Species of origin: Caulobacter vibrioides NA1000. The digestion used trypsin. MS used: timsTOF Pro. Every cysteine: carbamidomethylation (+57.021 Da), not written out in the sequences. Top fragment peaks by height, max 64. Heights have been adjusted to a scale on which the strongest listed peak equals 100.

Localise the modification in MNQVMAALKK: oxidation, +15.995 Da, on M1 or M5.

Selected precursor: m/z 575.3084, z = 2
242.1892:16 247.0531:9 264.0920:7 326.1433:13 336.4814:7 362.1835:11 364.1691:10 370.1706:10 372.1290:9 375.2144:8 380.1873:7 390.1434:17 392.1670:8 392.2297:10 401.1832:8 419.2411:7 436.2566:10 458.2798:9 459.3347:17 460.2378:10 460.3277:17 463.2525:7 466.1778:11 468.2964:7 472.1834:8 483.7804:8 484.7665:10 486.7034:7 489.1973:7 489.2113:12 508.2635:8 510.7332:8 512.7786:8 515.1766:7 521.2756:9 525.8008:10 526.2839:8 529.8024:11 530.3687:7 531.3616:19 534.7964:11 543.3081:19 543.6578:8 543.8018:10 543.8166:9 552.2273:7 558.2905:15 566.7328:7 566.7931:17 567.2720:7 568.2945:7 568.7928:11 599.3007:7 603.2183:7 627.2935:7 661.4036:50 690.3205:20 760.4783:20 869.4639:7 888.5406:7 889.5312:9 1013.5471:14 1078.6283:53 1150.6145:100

It is on M1, making the peptide M[Oxidation]NQVMAALKK. The assignment to M1 agrees with b3 at 390.1434, y6 at 661.4036 and y7 at 760.4783, while the assignment to M5 does not.

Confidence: 99%
Ion assignments:
y4	459.3347
y5 +A	530.3687
y6 +M	661.4036
y7 +V	760.4783
y8 +Q	888.5406
b3 +M[Oxidation]NQ	390.1434
b4 +V	489.2113
y8-NH3²⁺	436.2566
b3-H2O	372.1290
b4-NH3	472.1834
b5-NH3	603.2183
b6-CH4SO	627.2935
parent-NH3²⁺	566.7931